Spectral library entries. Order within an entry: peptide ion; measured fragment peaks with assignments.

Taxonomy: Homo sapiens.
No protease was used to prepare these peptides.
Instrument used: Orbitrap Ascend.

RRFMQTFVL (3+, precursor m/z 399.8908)
- 120.081 ... 16 (imm. F)
- 132.102 ... 12 (y1)
- 231.171 ... 1 (y2)
- 329.175 ... 1
- 347.186 ... 2
- 351.678 ... 1 (b5-NH3++)
- 365.163 ... 2
- 365.191 ... 1
- 388.206 ... 1
- 410.225 ... 2
- 443.251 ... 2 (b3-NH3)
- 483.758 ... 4
- 520.289 ... 1
- 563.325 ... 2 (a4)
- 574.293 ... 4 (b4-NH3)
- 591.317 ... 6 (b4)
- 608.345 ... 2
- 691.381 ... 4 (a5)
- 702.353 ... 3 (b5-NH3)
- 719.378 ... 11 (b5)
- 748.403 ... 4
- 759.376 ... 2
- 776.398 ... 15
- 785.384 ... 4
- 792.430 ... 32 (a6)
- 802.415 ... 21 (b6-H2O)
- 803.404 ... 4 (b6-NH3)
- 819.439 ... 2
- 820.424 ... 55 (b6)
- 895.472 ... 20
- 921.474 ... 5
- 923.477 ... 22
- 939.503 ... 100 (a7)
- 949.482 ... 9 (b7-H2O)
- 950.471 ... 3 (b7-NH3)
- 967.494 ... 86 (b7)
- 979.520 ... 1
- 1038.567 ... 39 (a8)
- 1066.561 ... 18 (b8)
Probability correct: 99%

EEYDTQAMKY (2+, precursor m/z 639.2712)
- 118.086 ... 21
- 127.039 ... 16
- 129.102 ... 58
- 136.076 ... 100 (imm. Y)
- 165.055 ... 24
- 182.081 ... 49 (y1)
- 189.123 ... 58
- 195.077 ... 16
- 213.087 ... 11
- 230.114 ... 9 (int TQ)
- 231.098 ... 36 (a2)
- 241.082 ... 35 (b2-H2O)
- 259.092 ... 19 (b2)
- 260.143 ... 22 (int MK)
- 279.098 ... 23 (int YD)
- 310.176 ... 59 (y2)
- 404.145 ... 11 (b3-H2O)
- 416.178 ... 13 (int DTQA)
- 441.218 ... 22 (y3)
- 486.259 ... 17
- 504.267 ... 12
- 512.252 ... 34 (y4)
- 519.171 ... 12 (b4-H2O)
- 549.297 ... 10
- 567.315 ... 51
- 585.324 ... 54
- 603.334 ... 33
- 620.221 ... 32 (b5-H2O)
- 621.345 ... 19
- 623.288 ... 14 (y5-NH3)
- 656.361 ... 44
- 674.370 ... 16
- 730.271 ... 11
- 741.362 ... 48 (y6)
- 791.451 ... 20
- 801.307 ... 11
- 819.315 ... 48 (b7-H2O)
- 856.387 ... 55 (y7)
- 952.447 ... 10
- 1019.454 ... 79 (y8)
Probability correct: 99%

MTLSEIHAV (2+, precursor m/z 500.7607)
- 110.071 ... 13 (imm. H)
- 112.076 ... 12
- 120.081 ... 16
- 132.102 ... 32
- 136.076 ... 22
- 157.134 ... 40
- 160.079 ... 41
- 165.055 ... 21
- 173.129 ... 22
- 182.081 ... 39
- 187.144 ... 15
- 189.087 ... 14
- 203.139 ... 56
- 205.101 ... 35 (a2)
- 215.085 ... 20 (b2-H2O)
- 217.082 ... 16
- 219.149 ... 12
- 233.096 ... 26 (b2)
- 326.183 ... 40 (y3)
- 328.169 ... 12
- 349.726 ... 11
- 515.283 ... 11
- 538.262 ... 17
- 568.308 ... 12 (y5)
- 580.307 ... 14
- 614.351 ... 34
- 651.347 ... 19
- 655.341 ... 73 (y6)
- 685.389 ... 34
- 698.444 ... 14
- 699.404 ... 81
- 753.389 ... 45
- 768.425 ... 98 (y7)
- 780.461 ... 19
- 785.478 ... 12
- 798.473 ... 100
- 816.484 ... 72
- 869.483 ... 50
- 870.470 ... 17
- 900.459 ... 14
Probability correct: 99%

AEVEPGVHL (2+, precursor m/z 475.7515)
- 110.071 ... 5 (imm. H)
- 120.081 ... 3
- 129.102 ... 6
- 131.070 ... 3
- 133.086 ... 37
- 135.034 ... 3
- 136.076 ... 6
- 155.082 ... 13 (int PG)
- 157.134 ... 3
- 159.077 ... 3
- 173.092 ... 47 (a2)
- 177.113 ... 12
- 183.113 ... 6
- 201.087 ... 33 (b2)
- 201.124 ... 12 (int EV-CO)
- 221.138 ... 4
- 223.155 ... 3
- 229.118 ... 9 (int EV)
- 251.151 ... 4 (y2-H2O)
- 261.655 ... 9 (y5++)
- 269.161 ... 34 (y2)
- 295.104 ... 3
- 300.156 ... 9 (b3)
- 335.197 ... 6
- 369.121 ... 5
- 371.227 ... 4
- 391.210 ... 10 (int PGVH)
- 415.253 ... 5
- 425.252 ... 5 (y4)
- 459.280 ... 41
- 502.241 ... 3
- 504.294 ... 6
- 520.252 ... 3
- 521.312 ... 6
- 522.304 ... 100 (y5)
- 619.320 ... 3
- 633.337 ... 28 (y6-H2O)
- 651.345 ... 6 (y6)
- 750.415 ... 34 (y7)
- 895.353 ... 4
Probability correct: 99%

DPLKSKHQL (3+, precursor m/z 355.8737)
- 110.071 ... 13 (imm. H)
- 120.081 ... 28
- 129.102 ... 27
- 131.082 ... 4
- 132.102 ... 5 (y1)
- 136.076 ... 5
- 167.082 ... 5
- 183.149 ... 15
- 185.092 ... 8 (a2)
- 195.077 ... 16 (b2-H2O)
- 197.129 ... 4
- 231.124 ... 6
- 242.150 ... 8 (y2-H2O)
- 243.134 ... 6 (y2-NH3)
- 268.000 ... 5
- 268.979 ... 10
- 269.078 ... 6
- 285.010 ... 30
- 313.529 ... 5
- 381.188 ... 5
- 395.757 ... 4
- 397.220 ... 5 (y3)
- 475.292 ... 4
- 538.949 ... 26
- 562.273 ... 7
- 571.012 ... 100
- 595.321 ... 6 (y5-NH3)
- 612.348 ... 13 (y5)
- 673.414 ... 13
- 740.443 ... 21 (y6)
- 761.370 ... 4
- 801.506 ... 10
- 819.488 ... 6
- 837.497 ... 21
- 853.529 ... 14 (y7)
- 887.542 ... 7
- 904.575 ... 8
- 933.554 ... 26 (y8-NH3)
- 950.580 ... 47 (y8)
- 1064.623 ... 11
Probability correct: 99%

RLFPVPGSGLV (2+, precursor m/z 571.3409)
- 120.081 ... 20 (imm. F)
- 129.102 ... 3
- 132.102 ... 8
- 133.086 ... 4
- 136.076 ... 6
- 173.129 ... 6
- 187.144 ... 48
- 201.124 ... 4
- 215.139 ... 13
- 219.134 ... 17
- 231.171 ... 5 (y2)
- 279.170 ... 5
- 281.124 ... 10
- 299.137 ... 5 (int PGSG)
- 384.225 ... 7
- 412.219 ... 8 (int PGSGL)
- 417.261 ... 5 (b3)
- 486.255 ... 4
- 529.298 ... 37 (y6)
- 561.314 ... 7
- 585.388 ... 24 (a5)
- 613.382 ... 81 (b5)
- 649.319 ... 5
- 685.354 ... 5
- 767.457 ... 4 (b7)
- 796.390 ... 10
- 814.400 ... 6
- 823.410 ... 47
- 854.489 ... 7 (b8)
- 863.449 ... 6
- 864.419 ... 6
- 883.514 ... 5 (a9)
- 911.511 ... 100 (b9)
- 922.481 ... 17
- 927.483 ... 29
- 996.600 ... 7 (a10)
- 1009.503 ... 6
- 1010.521 ... 11
- 1011.505 ... 3
- 1024.595 ... 23 (b10)
Probability correct: 99%